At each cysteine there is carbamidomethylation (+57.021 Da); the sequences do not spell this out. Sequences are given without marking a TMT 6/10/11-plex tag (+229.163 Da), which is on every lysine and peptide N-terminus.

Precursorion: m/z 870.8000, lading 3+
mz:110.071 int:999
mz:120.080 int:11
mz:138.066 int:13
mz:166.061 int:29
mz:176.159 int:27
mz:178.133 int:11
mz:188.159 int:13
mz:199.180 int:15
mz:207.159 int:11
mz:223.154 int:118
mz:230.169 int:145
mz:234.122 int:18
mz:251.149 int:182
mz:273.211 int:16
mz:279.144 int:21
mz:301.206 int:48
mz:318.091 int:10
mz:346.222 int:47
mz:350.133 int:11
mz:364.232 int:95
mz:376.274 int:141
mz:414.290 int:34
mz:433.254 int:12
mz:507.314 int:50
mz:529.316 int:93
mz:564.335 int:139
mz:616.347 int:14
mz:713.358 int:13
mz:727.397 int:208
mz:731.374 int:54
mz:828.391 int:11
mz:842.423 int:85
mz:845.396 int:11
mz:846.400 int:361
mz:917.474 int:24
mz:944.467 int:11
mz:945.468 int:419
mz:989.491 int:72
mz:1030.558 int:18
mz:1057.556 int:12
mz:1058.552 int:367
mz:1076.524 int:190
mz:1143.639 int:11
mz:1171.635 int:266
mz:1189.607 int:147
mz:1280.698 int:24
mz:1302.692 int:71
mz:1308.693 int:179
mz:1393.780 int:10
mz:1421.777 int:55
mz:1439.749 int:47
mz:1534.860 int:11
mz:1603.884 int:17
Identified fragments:
mz,ion
110.071,imm. H
120.080,imm. F
223.154,internal IH-CO
230.169,whole tag
251.149,internal IH
273.211,a1
301.206,b1
318.091,internal DSD
350.133,internal SFD
364.232,internal IIH
376.274,y1
414.290,b2
507.314,y2
529.316,b3
564.335,y3
616.347,b4
713.358,b5-H2O
727.397,y4
731.374,b5
828.391,b6-H2O
842.423,y5
846.400,b6
917.474,a7
945.468,b7
989.491,y6
1030.558,a8
1058.552,b8
1076.524,y7
1143.639,a9
1171.635,b9
1189.607,y8
1280.698,a10
1302.692,y9
1308.693,b10
1393.780,a11
1421.777,b11
1439.749,y10
1534.860,b12
1603.884,b13-H2O
Call: AIDSDDVIIHLISFDYGMK, 0.99
Modifications: only the fixed ones; Formula: C113[13C]8H190N24[15N]2O35S; Monoisotopic mass: 2609.3817 Da; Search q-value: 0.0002; Neutral mass: 2609.378 Da; Residues the ladder does not order: none

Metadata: The sample originates from Nematostella vectensis. Recorded for this sample: material: decellularized mesoglea (extracellular matrix). Digestion of the proteins employed trypsin. Note that the instrument was Q Exactive.